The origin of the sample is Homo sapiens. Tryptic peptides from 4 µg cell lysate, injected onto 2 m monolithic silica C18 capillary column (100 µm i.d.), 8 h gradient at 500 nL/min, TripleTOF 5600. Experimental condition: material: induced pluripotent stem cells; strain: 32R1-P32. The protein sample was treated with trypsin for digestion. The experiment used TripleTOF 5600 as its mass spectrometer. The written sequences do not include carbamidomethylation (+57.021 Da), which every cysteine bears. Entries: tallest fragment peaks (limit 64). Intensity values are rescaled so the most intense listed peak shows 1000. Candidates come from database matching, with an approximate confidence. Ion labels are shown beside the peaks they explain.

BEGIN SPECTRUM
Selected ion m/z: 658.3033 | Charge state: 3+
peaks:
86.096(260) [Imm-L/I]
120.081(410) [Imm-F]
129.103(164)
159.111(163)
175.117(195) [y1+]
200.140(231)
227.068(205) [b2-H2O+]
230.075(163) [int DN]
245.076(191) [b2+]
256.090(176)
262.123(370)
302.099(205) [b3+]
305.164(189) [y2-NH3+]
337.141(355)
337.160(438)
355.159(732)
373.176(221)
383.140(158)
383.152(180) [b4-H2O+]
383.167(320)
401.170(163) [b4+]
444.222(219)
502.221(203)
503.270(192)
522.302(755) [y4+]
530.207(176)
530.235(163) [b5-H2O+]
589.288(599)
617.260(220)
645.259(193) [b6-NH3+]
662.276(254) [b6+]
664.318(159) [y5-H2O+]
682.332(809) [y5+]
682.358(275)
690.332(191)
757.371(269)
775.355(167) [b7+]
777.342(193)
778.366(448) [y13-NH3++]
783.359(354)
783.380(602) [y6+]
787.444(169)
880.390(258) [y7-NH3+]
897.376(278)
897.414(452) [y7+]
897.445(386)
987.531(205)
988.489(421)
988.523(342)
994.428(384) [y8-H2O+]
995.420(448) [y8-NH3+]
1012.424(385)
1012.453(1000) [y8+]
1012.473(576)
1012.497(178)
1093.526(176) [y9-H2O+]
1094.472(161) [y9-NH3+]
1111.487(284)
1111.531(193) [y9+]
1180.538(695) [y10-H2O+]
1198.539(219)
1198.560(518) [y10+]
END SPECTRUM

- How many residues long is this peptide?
  It has 17 residues.

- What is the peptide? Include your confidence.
  EDGVFNISVDNTCSLFR - confident

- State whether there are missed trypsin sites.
  Missed cleavages: none.

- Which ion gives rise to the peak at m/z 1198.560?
  m/z: 1198.560 | Ion: y10+ | Description: the last 10 residues (SVDNTCSLFR), charge 1+